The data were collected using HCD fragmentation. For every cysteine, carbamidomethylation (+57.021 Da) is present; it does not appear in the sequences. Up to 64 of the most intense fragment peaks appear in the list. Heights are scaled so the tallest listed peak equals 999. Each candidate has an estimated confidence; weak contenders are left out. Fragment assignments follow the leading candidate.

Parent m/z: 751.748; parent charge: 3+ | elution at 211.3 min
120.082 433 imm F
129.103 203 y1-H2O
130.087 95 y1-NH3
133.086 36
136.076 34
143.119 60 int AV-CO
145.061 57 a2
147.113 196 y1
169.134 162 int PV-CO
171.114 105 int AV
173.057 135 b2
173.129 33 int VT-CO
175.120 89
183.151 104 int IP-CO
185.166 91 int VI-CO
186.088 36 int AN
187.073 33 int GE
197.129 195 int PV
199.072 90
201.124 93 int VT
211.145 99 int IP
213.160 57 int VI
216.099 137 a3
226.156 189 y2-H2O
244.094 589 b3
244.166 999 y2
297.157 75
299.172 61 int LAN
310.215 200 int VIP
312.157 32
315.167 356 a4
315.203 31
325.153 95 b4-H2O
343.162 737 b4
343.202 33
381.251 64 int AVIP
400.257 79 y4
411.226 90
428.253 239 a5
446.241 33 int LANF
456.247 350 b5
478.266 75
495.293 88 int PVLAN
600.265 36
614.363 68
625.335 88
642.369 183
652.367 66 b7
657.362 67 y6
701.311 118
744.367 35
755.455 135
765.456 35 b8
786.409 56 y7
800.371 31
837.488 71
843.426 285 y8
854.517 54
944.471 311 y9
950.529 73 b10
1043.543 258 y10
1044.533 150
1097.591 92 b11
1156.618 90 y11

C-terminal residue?
Lysine, written K.

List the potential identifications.
N[+0.9840]GAVIPVLANFIVTGEEQGVPK
Confidence: very high
Also possible: none in contention

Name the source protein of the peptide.
Methylmalonyl-CoA mutase, mitochondrial (MMUT, P22033), residues 189 to 210.

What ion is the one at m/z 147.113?
Peak m/z 147.113 -> y1: the last residue (K), charge 1+.

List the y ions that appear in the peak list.
y1, y2, y4, y6, y7, y8, y9, y10 and y11.

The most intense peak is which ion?
For m/z 244.166, the assignment is y2: the last 2 residues (PK), charge 1+.